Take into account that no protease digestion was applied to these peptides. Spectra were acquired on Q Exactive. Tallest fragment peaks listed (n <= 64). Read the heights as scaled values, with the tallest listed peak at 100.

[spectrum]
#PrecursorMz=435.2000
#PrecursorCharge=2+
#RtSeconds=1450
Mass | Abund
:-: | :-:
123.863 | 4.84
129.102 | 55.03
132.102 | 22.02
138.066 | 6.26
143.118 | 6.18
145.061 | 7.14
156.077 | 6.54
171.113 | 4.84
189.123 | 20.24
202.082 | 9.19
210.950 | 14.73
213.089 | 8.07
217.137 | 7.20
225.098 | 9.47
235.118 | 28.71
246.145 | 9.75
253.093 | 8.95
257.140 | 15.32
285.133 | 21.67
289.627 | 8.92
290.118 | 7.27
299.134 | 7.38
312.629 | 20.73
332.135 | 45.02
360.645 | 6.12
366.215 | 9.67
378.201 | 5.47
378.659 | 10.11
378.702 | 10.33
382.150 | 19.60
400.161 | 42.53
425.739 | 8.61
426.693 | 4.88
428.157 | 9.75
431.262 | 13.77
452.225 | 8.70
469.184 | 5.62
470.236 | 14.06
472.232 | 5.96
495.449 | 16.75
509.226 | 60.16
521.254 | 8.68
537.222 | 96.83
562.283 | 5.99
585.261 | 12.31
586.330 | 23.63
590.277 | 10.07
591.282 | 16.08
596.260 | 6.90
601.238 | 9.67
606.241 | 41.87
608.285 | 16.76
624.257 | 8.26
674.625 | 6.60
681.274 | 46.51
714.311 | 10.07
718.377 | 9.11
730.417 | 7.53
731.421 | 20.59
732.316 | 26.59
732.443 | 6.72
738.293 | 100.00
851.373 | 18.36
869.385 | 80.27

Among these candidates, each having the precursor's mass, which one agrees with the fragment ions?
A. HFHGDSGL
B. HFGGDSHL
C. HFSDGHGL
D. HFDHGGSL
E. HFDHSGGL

HFDHSGGL, listed as E. Match counts for b and y ions: 6 for A, 5 for B, 6 for C, 7 for D and 12 for E.

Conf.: 0.99
Labelled peaks: y1 = 132.10 | y2 = 189.12 | y3 = 246.15 | y5 = 470.24 | y6 = 585.26 | b2 = 285.13 | b3 = 400.16 | b4 = 537.22 | b5 = 624.26 | b5^2 = 312.63 | b6 = 681.27 | b7 = 738.29 | y2-H2O = 171.11 | y5-H2O = 452.23 | y7-H2O = 714.31 | b3-H2O = 382.15 | b5-H2O = 606.24 | b6-H2O^2 = 332.14 | b7-H2O^2 = 360.65 | a2 = 257.14 | a4 = 509.23 | a5 = 596.26 | precursor = 869.39 | int(SG) = 145.06 | int(SGG) = 202.08 | int(HS) = 225.10 | int(DH) = 253.09